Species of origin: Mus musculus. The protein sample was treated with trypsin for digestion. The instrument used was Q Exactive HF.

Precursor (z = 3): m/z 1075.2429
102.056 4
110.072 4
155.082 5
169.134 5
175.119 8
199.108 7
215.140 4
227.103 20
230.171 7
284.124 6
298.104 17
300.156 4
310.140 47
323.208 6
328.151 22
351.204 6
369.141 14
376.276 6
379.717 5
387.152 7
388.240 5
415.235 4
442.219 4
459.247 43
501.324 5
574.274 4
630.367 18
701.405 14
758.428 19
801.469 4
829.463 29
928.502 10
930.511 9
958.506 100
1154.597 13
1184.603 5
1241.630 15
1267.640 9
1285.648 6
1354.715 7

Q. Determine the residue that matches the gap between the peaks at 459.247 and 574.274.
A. With a residue mass of 115.027, aspartate (D) matches the gap of 115.027.

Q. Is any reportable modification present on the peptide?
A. Yes. The peptide carries the following: a TMT 6/10/11-plex tag on the N-terminus.

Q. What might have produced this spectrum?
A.
  [+229.1629]-ASLEAGAEPETIITSGLISPEGLAIDHFR (99%)

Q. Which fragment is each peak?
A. 102.06: imm(E), 110.07: imm(H), 175.12: y1, 199.11: internal-EP-CO, 215.14: internal-TI, 227.10: internal-EP, 230.17: tag ion, 284.12: internal-PEG, 300.16: internal-EGL, 310.14: internal-PET-H2O, 328.15: internal-PET, 388.24: b2, 442.22: y3-NH3, 459.25: y3, 501.32: b3, 574.27: y4, 630.37: b4, 701.41: b5, 758.43: b6, 801.47: a7, 829.46: b7, 928.50: y8, 930.51: a8, 958.51: b8, 1154.60: y10, 1184.60: b10, 1241.63: y11, 1267.64: b11-H2O, 1285.65: b11, 1354.72: y12

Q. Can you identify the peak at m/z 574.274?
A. m/z: 574.274 | Ion: y4 | Description: the last 4 residues (DHFR), charge 1+